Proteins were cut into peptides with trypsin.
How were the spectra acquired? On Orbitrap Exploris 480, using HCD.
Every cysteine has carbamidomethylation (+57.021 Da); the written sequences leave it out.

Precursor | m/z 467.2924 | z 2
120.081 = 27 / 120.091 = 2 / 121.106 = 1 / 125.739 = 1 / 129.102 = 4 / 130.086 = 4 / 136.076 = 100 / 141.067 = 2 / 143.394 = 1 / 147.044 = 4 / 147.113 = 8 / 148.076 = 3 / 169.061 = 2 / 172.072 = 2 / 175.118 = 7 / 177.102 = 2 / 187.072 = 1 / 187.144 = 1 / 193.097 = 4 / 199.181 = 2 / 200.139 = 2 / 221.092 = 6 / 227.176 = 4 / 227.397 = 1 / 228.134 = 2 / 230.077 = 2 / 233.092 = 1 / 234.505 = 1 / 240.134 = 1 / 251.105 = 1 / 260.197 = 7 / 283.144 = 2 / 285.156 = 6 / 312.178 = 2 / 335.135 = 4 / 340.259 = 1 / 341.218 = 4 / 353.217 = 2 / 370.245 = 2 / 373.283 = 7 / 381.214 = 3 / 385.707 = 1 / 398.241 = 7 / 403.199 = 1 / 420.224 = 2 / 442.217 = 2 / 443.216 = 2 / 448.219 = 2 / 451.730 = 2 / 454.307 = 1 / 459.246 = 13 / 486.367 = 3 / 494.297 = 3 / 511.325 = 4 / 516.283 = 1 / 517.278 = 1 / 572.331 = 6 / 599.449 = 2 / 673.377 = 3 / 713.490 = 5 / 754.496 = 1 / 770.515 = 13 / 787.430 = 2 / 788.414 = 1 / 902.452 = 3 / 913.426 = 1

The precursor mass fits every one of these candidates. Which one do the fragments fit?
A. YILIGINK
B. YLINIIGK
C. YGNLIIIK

Answer: C

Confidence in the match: 0.99
Peak annotations: y1-H2O = 129.102; y1-NH3 = 130.086; Imm-Y = 136.076; y1 = 147.113; internal-GN = 172.072; a2 = 193.097; internal-LI-CO = 199.181; internal-NL-CO = 200.139; b2 = 221.092; internal-LI = 227.176; internal-NL = 228.134; y2 = 260.197; internal-GNL = 285.156; b3 = 335.135; internal-LII = 340.259; internal-NLI = 341.218; y3 = 373.283; internal-GNLI = 398.241; a4 = 420.224; b4 = 448.219; y4 = 486.367; y5 = 599.449; y6 = 713.490; y7 = 770.515